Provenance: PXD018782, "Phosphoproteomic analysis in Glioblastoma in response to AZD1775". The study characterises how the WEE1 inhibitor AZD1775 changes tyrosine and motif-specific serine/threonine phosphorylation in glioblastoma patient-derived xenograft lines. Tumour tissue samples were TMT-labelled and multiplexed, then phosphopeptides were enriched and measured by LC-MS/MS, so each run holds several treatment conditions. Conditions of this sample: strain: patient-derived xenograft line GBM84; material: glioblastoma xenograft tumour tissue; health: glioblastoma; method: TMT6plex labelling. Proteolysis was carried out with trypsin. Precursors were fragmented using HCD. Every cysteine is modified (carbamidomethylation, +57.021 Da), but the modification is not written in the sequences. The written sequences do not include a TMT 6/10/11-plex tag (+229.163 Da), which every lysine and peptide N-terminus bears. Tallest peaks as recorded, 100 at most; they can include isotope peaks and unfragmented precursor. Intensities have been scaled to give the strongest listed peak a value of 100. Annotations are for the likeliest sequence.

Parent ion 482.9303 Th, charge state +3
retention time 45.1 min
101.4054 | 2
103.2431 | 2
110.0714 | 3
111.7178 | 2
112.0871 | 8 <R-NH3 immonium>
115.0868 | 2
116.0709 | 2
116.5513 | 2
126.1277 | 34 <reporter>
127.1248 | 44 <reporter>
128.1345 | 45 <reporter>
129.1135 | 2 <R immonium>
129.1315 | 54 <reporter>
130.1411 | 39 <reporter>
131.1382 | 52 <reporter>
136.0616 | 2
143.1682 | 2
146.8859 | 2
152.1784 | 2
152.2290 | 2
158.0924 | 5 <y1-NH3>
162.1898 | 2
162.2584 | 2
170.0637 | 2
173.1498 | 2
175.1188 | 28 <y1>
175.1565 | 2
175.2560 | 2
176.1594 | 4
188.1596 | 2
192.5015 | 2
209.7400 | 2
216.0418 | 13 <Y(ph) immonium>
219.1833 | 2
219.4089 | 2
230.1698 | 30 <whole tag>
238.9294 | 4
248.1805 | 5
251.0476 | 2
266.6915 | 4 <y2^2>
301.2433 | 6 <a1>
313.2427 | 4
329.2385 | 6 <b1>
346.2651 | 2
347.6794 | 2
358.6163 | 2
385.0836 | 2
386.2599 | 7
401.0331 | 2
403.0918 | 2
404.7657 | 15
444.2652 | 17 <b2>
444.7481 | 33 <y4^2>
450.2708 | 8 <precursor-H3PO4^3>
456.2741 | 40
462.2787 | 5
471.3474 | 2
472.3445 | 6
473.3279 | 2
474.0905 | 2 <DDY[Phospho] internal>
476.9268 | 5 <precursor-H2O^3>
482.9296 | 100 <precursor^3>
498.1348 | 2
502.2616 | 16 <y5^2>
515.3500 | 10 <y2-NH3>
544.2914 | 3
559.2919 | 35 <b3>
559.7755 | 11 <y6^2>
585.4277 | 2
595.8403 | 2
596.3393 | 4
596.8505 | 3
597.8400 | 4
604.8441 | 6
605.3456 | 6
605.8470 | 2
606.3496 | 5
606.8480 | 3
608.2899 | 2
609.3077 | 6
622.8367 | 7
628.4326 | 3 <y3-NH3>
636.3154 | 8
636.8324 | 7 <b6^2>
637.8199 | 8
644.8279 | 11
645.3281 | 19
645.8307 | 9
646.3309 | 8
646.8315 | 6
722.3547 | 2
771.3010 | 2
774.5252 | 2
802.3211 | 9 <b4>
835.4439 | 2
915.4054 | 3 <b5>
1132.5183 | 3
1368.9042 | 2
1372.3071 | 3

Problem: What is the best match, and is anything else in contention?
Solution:
  VDDY[Phospho]IKR 99%

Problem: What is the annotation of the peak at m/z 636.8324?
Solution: At m/z 636.8324 the ion is b6^2, which denotes the first 6 residues (VDDYIK), charge 2+.

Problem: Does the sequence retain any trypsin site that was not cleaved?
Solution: 1 in total, after K6.

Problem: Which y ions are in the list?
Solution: y1, y2, y4, y5 and y6.

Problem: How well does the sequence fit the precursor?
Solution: The computed m/z is 482.9301; the error is therefore +0.4 ppm.